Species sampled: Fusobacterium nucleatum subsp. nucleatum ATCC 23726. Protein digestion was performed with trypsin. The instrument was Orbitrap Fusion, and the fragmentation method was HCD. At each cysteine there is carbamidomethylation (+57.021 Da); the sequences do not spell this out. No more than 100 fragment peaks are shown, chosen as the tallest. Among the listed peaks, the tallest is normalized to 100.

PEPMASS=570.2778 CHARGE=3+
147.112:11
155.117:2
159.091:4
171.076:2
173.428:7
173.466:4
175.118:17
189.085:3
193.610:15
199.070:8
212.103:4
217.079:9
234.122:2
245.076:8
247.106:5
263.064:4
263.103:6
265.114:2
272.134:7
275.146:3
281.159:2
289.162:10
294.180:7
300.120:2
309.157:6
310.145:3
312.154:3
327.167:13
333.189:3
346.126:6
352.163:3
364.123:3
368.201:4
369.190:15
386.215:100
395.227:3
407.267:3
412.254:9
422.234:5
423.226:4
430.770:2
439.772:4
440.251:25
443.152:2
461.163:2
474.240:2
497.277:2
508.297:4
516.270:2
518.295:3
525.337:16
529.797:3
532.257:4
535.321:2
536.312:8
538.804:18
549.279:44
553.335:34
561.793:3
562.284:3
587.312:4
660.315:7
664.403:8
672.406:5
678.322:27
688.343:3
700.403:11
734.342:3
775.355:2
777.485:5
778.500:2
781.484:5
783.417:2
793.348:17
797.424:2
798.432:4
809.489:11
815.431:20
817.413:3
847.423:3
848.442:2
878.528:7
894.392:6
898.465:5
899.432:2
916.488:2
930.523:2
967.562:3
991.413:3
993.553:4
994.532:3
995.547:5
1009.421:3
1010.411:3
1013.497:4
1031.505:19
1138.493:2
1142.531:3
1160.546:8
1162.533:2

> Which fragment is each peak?
  155.117 b(1)
  175.118 y(1)
  193.610 y(3)^2+
  212.103 PN internal
  245.076 DE internal
  263.103 FD internal
  272.134 y(2)-NH3
  275.146 y(4)^2+
  289.162 y(2)
  309.157 b(3)-H2O
  327.167 b(3)
  346.126 TDE internal
  368.201 y(3)-H2O
  369.190 y(3)-NH3
  386.215 y(3)
  412.254 a(4)
  423.226 b(4)-NH3
  440.251 b(4)
  525.337 a(5)
  532.257 y(4)-NH3
  535.321 b(5)-H2O
  536.312 b(5)-NH3
  549.279 y(4)
  553.335 b(5)
  660.315 y(5)-H2O
  672.406 a(6)
  678.322 y(5)
  700.403 b(6)
  793.348 y(6)
  797.424 b(7)-H2O
  815.431 b(7)
  894.392 y(7)
  898.465 b(8)-H2O
  991.413 y(8)-H2O
  1009.421 y(8)
  1013.497 b(9)-H2O
  1031.505 b(9)
  1142.531 b(10)-H2O
  1160.546 b(10)

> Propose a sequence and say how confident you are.
(+26.02)-KGDIIFDTDEYPNR
Confidence: probable

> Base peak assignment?
m/z: 386.215 | Ion: y(3) | Description: the last 3 residues (PNR), charge 1+

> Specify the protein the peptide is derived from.
Acetyl-CoA C-acetyltransferase (atoB, D5RE94), residues 209 to 222.